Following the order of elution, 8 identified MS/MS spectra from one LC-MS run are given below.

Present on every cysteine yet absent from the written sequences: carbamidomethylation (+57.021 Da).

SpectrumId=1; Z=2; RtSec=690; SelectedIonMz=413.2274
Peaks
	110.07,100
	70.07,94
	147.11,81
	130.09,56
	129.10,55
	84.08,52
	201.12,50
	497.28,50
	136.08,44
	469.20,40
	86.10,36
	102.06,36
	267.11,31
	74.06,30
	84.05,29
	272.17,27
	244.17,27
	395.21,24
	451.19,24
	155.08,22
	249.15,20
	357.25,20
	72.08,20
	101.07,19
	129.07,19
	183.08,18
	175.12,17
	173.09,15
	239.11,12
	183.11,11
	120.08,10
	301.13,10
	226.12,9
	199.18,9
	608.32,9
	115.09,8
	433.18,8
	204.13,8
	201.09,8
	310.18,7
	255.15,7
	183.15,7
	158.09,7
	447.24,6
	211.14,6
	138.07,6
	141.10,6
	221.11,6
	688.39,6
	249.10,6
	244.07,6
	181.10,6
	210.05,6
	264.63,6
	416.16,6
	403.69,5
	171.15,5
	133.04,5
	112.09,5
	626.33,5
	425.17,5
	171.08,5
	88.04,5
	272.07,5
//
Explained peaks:
- 147.11: y1 +K
- 357.25: y3 +PL
- 688.39: y6 +ETT
- 267.11: b2 +HE
- 469.20: b4 +TT
- 129.10: y1-18
- 130.09: y1-17
- 249.10: b2-18
- 451.19: b4-18
- 239.11: a2
- 70.07: Imm-P
- 74.06: Imm-T
- 84.05: Imm-E-18
- 84.08: Imm-K-17
- 86.10: Imm-L/I
- 102.06: Imm-E
- 110.07: Imm-H
Hits:
- HETTPLK (confidence 90%)
PTMs: none | Theoretical neutral mass: 824.4392 Da | Bonds covered: 4 of 6

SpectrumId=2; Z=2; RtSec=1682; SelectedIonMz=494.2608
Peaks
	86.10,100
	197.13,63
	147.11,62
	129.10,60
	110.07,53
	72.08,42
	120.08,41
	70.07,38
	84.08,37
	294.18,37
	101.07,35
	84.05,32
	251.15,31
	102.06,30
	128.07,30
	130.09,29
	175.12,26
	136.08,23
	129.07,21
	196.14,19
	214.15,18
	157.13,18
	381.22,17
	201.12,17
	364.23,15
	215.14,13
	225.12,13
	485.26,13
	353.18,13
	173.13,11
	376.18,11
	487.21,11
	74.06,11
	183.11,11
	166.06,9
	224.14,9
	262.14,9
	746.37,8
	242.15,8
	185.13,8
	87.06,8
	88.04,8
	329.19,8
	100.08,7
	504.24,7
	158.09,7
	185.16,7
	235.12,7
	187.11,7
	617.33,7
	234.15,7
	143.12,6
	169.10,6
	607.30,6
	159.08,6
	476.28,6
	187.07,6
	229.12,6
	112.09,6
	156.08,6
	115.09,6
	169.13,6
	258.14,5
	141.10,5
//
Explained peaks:
- 147.11: y1 +K
- 262.14: y2 +D
- 376.18: y3 +N
- 504.24: y4 +Q
- 617.33: y5 +I
- 746.37: y6 +E
- 242.15: b2 +QI
- 129.10: y1-18
- 130.09: y1-17
- 487.21: y4-17
- 224.14: b2-18
- 225.12: b2-17
- 353.18: b3-18
- 101.07: a1
- 214.15: a2
- 485.26: parent-18^2+
- 84.05: Imm-E-18
- 84.08: Imm-K-17
- 86.10: Imm-L/I
- 87.06: Imm-N
- 88.04: Imm-D
- 102.06: Imm-E
Hits:
- QIEIQNDK (confidence 99%)
PTMs: none | Theoretical neutral mass: 986.5033 Da | Bonds covered: 6 of 7

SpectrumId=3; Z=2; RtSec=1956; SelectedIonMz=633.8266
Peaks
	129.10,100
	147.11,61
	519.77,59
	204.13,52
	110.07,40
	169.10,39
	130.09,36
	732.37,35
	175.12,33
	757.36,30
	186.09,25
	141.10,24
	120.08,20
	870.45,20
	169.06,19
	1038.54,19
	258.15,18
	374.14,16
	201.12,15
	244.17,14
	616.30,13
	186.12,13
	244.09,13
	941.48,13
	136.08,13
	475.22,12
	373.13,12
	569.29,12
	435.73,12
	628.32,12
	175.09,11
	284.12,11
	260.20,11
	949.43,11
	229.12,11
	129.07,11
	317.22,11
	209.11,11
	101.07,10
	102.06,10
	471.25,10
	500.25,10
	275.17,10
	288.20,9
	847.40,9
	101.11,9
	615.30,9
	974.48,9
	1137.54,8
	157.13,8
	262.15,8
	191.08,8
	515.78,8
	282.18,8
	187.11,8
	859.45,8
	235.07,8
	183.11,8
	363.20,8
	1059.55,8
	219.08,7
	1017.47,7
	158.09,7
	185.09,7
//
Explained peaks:
- 175.12: y1 +R
- 363.20: y3 +TS
- 500.25: y4 +H
- 628.32: y5 +Q
- 757.36: y6 +E
- 870.45: y7 +I
- 435.73: y7^2+
- 941.48: y8 +A
- 471.25: y8^2+
- 1038.54: y9 +P
- 519.77: y9^2+
- 229.12: b2 +ID
- 158.09: y1-17
- 201.12: a2
- 282.18: internal-PAI
- 284.12: internal-DPA
- 101.07: Imm-Q
- 102.06: Imm-E
- 110.07: Imm-H
Hits:
- IDPAIEQHTSR (confidence 99%)
PTMs: none | Theoretical neutral mass: 1265.6364 Da | Bonds covered: 8 of 10

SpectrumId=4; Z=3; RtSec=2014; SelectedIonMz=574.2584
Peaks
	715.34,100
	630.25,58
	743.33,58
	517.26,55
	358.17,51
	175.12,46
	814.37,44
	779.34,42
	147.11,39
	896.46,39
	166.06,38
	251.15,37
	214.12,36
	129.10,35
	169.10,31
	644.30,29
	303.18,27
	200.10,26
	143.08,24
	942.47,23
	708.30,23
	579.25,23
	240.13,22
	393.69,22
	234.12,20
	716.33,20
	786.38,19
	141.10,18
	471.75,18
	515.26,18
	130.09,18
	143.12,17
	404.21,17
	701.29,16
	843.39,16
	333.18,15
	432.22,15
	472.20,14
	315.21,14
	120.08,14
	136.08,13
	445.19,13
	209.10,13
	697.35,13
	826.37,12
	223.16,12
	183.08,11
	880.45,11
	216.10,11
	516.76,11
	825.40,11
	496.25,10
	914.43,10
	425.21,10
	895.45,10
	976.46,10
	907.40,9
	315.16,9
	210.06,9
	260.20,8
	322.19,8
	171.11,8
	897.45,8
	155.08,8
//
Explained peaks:
- 175.12: y1 +R
- 303.18: y2 +Q
- 432.22: y3 +E
- 579.25: y4 +M(ox)
- 708.30: y5 +E
- 779.34: y6 +A
- 907.40: y7 +Q
- 630.25: b6
- 743.33: b7 +I
- 814.37: b8 +A
- 515.26: y4-64
- 644.30: y5-64
- 843.39: y7-64
- 445.19: y7-18^2+
- 914.43: y8-64
- 701.29: b13-17^2+
- 715.34: a7
- 786.38: a8
Hits:
- GDRDEGIAQAEM(ox)EQR (confidence 99%)
PTMs: oxidation on M12 | Theoretical neutral mass: 1719.7482 Da | Bonds covered: 9 of 14

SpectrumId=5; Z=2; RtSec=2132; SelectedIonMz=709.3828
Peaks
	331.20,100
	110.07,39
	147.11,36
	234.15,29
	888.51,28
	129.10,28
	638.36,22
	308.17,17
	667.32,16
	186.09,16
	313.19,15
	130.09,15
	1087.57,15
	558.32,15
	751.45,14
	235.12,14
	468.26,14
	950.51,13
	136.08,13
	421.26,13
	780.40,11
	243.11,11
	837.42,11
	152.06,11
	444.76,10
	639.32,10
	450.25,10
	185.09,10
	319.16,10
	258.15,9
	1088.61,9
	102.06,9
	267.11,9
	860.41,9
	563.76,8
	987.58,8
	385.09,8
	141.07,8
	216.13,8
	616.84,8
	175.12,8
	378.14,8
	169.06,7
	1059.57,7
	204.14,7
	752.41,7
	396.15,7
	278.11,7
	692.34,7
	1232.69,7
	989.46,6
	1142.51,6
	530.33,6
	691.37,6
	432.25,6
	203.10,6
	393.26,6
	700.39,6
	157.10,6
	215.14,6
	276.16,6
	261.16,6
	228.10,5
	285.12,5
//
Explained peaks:
- 147.11: y1 +K
- 234.15: y2 +S
- 331.20: y3 +P
- 468.26: y4 +H
- 638.36: y6 +GI
- 751.45: y7 +I
- 888.51: y8 +H
- 444.76: y8^2+
- 987.58: y9 +V
- 1088.61: y10 +T
- 1232.69: y12 +GS
- 616.84: y12^2+
- 186.09: b2 +AN
- 243.11: b3 +G
- 667.32: b7
- 780.40: b8 +I
- 837.42: b9 +G
- 950.51: b10 +I
- 1087.57: b11 +H
- 129.10: y1-18
- 130.09: y1-17
- 216.13: y2-18
- 313.19: y3-18
- 450.25: y4-18
- 169.06: b2-17
- 639.32: a7
- 752.41: a8
- 1059.57: a11
- 157.10: internal-PS-28
- 185.09: internal-PS
- 235.12: internal-HP
- 308.17: internal-HIG
- 421.26: internal-HIGI
- 110.07: Imm-H
Hits:
- ANGSTVHIGIHPSK (confidence 99%)
PTMs: none | Theoretical neutral mass: 1416.7474 Da | Bonds covered: 12 of 13

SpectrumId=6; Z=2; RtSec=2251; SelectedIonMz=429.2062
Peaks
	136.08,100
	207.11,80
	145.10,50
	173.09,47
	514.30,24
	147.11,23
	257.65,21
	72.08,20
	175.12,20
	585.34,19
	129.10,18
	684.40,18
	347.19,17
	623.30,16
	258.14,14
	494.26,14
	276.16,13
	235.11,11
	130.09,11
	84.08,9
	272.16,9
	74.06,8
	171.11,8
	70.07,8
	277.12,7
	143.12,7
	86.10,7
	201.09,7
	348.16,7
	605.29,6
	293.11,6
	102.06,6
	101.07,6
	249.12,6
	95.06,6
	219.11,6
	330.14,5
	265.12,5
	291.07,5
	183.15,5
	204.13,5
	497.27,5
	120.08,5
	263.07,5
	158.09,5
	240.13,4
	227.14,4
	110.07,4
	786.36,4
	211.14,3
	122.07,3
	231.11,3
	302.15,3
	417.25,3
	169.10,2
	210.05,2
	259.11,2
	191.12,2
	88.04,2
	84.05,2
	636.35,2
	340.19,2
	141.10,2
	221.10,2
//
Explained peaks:
- 147.11: y1 +K
- 276.16: y2 +E
- 347.19: y3 +A
- 494.26: y4 +F
- 623.30: y5 +E
- 786.36: y6 +Y
- 235.11: b2 +AY
- 129.10: y1-18
- 130.09: y1-17
- 258.14: y2-18
- 605.29: y5-18
- 207.11: a2
- 191.12: internal-FA-28
- 201.09: internal-AE
- 219.11: internal-FA
- 249.12: internal-EF-28
- 259.11: internal-EF-18
- 265.12: internal-YE-28
- 277.12: internal-EF
- 293.11: internal-YE
- 330.14: internal-EFA-18
- 348.16: internal-EFA
- 84.05: Imm-E-18
- 84.08: Imm-K-17
- 102.06: Imm-E
- 120.08: Imm-F
- 136.08: Imm-Y
Hits:
- AYEFAEK (confidence 99%)
PTMs: none | Theoretical neutral mass: 856.3967 Da | Bonds covered: 6 of 6
Probable second peptide in the scan: TAVAPIER (2+, m/z 428.75): b2 173.09, y1 175.12, b3 272.16, y3 417.25, y4 514.30, y5 585.34, y6 684.40

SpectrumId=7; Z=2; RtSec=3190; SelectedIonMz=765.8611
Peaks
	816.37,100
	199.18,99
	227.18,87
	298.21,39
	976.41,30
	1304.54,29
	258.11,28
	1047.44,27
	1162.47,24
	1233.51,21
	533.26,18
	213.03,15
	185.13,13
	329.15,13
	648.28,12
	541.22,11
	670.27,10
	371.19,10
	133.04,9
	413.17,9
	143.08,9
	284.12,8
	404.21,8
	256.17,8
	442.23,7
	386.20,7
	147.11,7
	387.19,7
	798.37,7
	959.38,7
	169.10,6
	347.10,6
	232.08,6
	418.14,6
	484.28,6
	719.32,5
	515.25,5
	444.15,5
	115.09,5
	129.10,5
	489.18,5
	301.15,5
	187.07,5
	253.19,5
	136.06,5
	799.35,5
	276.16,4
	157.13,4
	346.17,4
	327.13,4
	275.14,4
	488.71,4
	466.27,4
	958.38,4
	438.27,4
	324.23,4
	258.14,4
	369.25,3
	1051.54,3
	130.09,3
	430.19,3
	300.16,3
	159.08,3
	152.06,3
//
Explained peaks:
- 147.11: y1 +K
- 276.16: y2 +E
- 404.21: y3 +Q
- 533.26: y4 +E
- 648.28: y5 +D
- 719.32: y6 +A
- 816.37: y7 +P
- 976.41: y8 +C
- 488.71: y8^2+
- 1047.44: y9 +A
- 1162.47: y10 +D
- 1233.51: y11 +A
- 1304.54: y12 +A
- 227.18: b2 +LL
- 298.21: b3 +A
- 369.25: b4 +A
- 484.28: b5 +D
- 129.10: y1-18
- 130.09: y1-17
- 258.14: y2-18
- 386.20: y3-18
- 387.19: y3-17
- 798.37: y7-18
- 799.35: y7-17
- 959.38: y8-17
- 466.27: b5-18
- 199.18: a2
- 115.09: internal-AA-28
- 143.08: internal-AA
- 157.13: internal-LA-28
- 159.08: internal-AD-28
- 169.10: internal-PA
- 185.13: internal-LA
- 187.07: internal-AD
- 232.08: internal-AC
- 256.17: internal-LAA
- 258.11: internal-EQ
- 284.12: internal-PAD
- 329.15: internal-AADA
- 347.10: internal-DAC
- 371.19: internal-LAAD
- 413.17: internal-PADE
- 418.14: internal-ADAC
- 444.15: internal-DACP
- 541.22: internal-PADEQ
- 670.27: internal-PADEQE
- 133.04: Imm-C(cam)
Hits:
- LLAADACPADEQEK (confidence 99%)
PTMs: only the fixed ones | Theoretical neutral mass: 1529.7032 Da | Bonds covered: 12 of 13

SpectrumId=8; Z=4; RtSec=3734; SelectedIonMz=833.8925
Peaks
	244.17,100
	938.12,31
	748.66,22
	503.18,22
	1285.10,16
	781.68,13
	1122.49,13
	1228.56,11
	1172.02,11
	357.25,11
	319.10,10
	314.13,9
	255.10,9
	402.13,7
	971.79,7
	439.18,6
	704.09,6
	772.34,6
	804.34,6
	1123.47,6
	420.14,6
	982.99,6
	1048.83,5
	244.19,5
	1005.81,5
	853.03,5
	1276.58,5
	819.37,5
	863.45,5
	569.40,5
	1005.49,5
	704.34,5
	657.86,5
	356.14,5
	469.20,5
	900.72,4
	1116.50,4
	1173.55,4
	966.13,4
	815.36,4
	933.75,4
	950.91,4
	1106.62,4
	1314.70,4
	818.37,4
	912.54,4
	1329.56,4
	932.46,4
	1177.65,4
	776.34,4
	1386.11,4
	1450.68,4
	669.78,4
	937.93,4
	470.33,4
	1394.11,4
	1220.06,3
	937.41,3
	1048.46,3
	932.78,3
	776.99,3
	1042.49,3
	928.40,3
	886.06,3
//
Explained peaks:
- 244.17: y2 +PK
- 357.25: y3 +L
- 470.33: y4 +L
- 569.40: y5 +V
- 912.54: y8 +VED
- 1106.62: y10 +GH
- 1177.65: y11 +A
- 1314.70: y12 +H
- 657.86: y12^2+
- 938.12: y24^3+
- 971.79: y25^3+ +T
- 1005.49: y26^3+ +T
- 319.10: b2 +(ac)-M(ox)E
- 420.14: b3 +T
- 1285.10: y22-18^2+
- 255.10: b2-64
- 356.14: b3-64
- 402.13: b3-18
- 503.18: b4-18
- 469.20: internal-PQNE
Hits:
- (ac)-M(ox)ETTPQNEHNEHQQQQHAGHVEDVLLPK (confidence 90%)
PTMs: acetylation on the N-terminus and oxidation on M1 | Theoretical neutral mass: 3331.5276 Da | Bonds covered: 11 of 27

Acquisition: Organisms in this study: Caenorhabditis elegans and Homo sapiens. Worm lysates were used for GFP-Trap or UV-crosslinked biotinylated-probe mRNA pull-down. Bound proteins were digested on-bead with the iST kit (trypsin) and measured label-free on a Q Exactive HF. The peptides come from proteins digested with trypsin. Instrument: Q Exactive HF; fragmentation: HCD.